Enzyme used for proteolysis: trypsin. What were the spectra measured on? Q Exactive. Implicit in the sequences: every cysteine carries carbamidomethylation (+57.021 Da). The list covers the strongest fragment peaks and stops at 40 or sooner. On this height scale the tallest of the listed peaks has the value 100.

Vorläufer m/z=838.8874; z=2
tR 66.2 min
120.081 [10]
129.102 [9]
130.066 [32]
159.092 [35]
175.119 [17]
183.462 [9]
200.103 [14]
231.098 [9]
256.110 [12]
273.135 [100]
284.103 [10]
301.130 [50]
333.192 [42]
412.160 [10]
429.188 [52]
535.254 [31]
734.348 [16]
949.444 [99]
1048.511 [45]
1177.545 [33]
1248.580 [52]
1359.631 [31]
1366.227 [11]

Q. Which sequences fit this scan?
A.
#1 NWQAEVSQAQSDWK (very strong)

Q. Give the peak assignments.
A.
| m/z | ion |
|---|---|
| 333.192 | y2 +WK |
| 535.254 | y4 +SD |
| 734.348 | y6 +AQ |
| 949.444 | y8 +SQ |
| 1048.511 | y9 +V |
| 1177.545 | y10 +E |
| 1248.580 | y11 +A |
| 301.130 | b2 +NW |
| 429.188 | b3 +Q |
| 129.102 | y1-H2O |
| 1359.631 | y12-NH3 |
| 284.103 | b2-NH3 |
| 412.160 | b3-NH3 |
| 273.135 | a2 |
| 200.103 | int QA |
| 159.092 | immonium W |

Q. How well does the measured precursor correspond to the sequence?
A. A theoretical m/z of 838.8868 puts the error at +0.7 ppm.